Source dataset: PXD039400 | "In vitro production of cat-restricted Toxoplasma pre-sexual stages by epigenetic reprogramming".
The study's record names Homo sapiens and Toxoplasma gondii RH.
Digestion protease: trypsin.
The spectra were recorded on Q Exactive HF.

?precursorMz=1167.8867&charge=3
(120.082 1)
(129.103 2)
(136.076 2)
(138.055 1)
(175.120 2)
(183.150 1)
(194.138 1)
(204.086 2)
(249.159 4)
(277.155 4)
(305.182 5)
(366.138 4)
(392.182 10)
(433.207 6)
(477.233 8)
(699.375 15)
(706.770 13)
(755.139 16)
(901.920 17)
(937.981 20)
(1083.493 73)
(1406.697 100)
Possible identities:
* IYDVDANEQLHKFEFDMPLLDAC[+57.0215]FLGDSAK, uncertain
Ions assigned:
mz,ion
120.082,F immonium
129.103,y1-H2O
136.076,Y immonium
249.159,a2
277.155,b2
305.182,y3
392.182,b3
433.207,FLGD internal
477.233,y5
1406.697,y13